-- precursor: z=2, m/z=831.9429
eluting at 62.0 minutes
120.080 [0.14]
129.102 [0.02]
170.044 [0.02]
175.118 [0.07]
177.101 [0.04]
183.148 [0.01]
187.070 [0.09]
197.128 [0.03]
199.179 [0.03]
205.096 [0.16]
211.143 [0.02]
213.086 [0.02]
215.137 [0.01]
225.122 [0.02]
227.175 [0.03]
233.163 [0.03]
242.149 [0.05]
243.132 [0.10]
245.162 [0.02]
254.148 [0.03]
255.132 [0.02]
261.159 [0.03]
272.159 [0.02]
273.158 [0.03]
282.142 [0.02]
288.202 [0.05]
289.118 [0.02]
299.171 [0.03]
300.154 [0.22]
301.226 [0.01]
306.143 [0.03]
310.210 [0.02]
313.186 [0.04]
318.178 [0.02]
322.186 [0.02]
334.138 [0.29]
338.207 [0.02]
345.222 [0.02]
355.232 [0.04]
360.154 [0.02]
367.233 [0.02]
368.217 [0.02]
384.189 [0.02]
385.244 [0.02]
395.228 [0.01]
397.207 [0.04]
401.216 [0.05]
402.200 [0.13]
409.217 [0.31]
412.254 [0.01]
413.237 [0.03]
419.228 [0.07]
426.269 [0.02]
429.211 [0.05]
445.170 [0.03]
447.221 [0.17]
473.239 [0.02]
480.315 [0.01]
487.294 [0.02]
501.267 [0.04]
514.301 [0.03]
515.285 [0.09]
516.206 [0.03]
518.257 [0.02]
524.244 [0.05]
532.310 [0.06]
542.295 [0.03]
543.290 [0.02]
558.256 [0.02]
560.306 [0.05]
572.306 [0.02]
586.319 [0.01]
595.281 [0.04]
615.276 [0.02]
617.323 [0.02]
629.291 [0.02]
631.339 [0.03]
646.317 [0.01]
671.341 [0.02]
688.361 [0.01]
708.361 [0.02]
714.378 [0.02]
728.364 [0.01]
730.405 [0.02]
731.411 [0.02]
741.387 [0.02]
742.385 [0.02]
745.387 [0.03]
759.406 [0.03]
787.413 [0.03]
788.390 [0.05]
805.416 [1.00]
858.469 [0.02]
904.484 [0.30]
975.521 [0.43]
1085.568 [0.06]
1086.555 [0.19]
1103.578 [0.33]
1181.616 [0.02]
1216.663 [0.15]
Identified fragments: y1 (175.12), y2 (322.19), y3 (409.22), y4 (524.24), y5 (595.28), y6 (708.36), y7 (805.42), y8 (904.48), y9 (975.52), y10 (1103.58), y11 (1216.66), b2 (205.10), b3 (334.14), b4 (447.22), b5 (560.31), b6 (688.36), b7 (759.41), b8 (858.47), y7-H2O (787.41), y7-NH3 (788.39), y10-H2O (1085.57), y10-NH3 (1086.56), y10-H2O²⁺ (543.29), b4-H2O (429.21), b5-H2O (542.30), b6-NH3 (671.34), b7-H2O (741.39), a2 (177.10), a3 (306.14), a4 (419.23), a5 (532.31), int PL-CO (183.15), int GE (187.07), int VP (197.13), int LL-CO (199.18), int PL (211.14), int EL-CO (215.14), int EL-H2O (225.12), int LL (227.18), int LQ (242.15), int EL (243.13), int GEL-H2O (282.14), int QAV (299.17), int GEL (300.15), int VPL (310.21), int LQA (313.19), int LLQ (355.23), int PLAD (397.21), int LQAV (412.25), int GELL (413.24), int LLQA (426.27), immonium F (120.08)
Likeliest peptide: FGELLQAVPLADSFR
Probability: 99%
Calculated mass: 1661.8777 Da; Error: -3.9 ppm; Explained intensity: 80%; Source protein: DNA repair nuclease/redox regulator APEX1 (APEX1, P27695); Position in protein: 240-254; Organism: Homo sapiens; Measured neutral mass: 1661.871 Da; Stretches of unproven order: F1-G2

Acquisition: In terms of species, the sample is from Homo sapiens. Fragmented using HCD.